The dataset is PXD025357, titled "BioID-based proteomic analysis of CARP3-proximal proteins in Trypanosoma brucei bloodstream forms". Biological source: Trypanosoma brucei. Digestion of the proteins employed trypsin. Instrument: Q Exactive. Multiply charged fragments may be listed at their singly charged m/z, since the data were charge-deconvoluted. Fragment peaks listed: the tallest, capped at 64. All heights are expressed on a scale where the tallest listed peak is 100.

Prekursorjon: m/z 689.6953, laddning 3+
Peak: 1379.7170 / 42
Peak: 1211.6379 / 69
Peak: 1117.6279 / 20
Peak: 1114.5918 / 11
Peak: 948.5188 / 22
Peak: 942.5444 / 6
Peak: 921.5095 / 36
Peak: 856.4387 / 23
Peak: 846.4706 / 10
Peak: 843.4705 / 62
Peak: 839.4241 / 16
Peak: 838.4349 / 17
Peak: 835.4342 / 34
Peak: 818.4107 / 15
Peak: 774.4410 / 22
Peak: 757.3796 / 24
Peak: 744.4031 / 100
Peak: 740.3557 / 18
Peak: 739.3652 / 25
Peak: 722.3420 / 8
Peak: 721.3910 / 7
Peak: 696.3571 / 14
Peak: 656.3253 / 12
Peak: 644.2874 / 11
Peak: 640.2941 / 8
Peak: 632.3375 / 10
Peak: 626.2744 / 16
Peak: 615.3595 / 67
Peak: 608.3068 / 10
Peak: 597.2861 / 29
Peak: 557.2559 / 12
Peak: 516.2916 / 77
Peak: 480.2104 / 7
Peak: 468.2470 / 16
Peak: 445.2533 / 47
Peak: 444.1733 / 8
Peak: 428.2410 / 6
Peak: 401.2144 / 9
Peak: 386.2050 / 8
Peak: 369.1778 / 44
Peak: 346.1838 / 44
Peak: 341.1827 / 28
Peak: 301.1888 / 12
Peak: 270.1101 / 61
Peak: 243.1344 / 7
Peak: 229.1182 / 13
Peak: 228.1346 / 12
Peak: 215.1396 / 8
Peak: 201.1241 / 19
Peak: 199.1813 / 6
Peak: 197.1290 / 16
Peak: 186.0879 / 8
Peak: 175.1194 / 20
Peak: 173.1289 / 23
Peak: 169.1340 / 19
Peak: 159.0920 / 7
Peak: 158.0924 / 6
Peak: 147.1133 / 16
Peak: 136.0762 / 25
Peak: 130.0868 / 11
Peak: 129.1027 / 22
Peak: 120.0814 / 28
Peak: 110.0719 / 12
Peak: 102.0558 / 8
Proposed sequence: TVNAEELVPGDVVEVAVGNR (secure)
Theoretical neutral mass: 2066.0644 Da | Mass error: -0.2 ppm | Explained intensity: 67% | Bonds covered: 14 of 19 | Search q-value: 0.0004 | Protein match: Probable calcium-transporting ATPase (TBA1, P35315) | Protein positions: 140-159 | Observed mass: 2066.064 Da | Order not shown by the fragments: T1-V2, N3-A4, G10-D11, G18-N19
Identified fragments:
imm E: 102.0558
y1-NH3+: 158.0924
internal VP-CO: 169.1340
a2+: 173.1289
y1+: 175.1194
internal NA: 186.0879
internal VP: 197.1290
b2+: 201.1241
internal EL-CO: 215.1396
internal AVG: 228.1346
internal VE: 229.1182
internal EL: 243.1344
internal PGD: 270.1101
y3+: 346.1838
b4-NH3+: 369.1778
b4+: 386.2050
internal NAEE: 444.1733
y4+: 445.2533
internal PGDVV: 468.2470
y5+: 516.2916
internal PGDVVE: 597.2861
y6+: 615.3595
b6-H2O+: 626.2744
b6+: 644.2874
b7-H2O+: 739.3652
b7-NH3+: 740.3557
y7+: 744.4031
b7+: 757.3796
b8-H2O+: 838.4349
b8-NH3+: 839.4241
y8+: 843.4705
b8+: 856.4387
y9+: 942.5444
y11+: 1114.5918
y12+: 1211.6379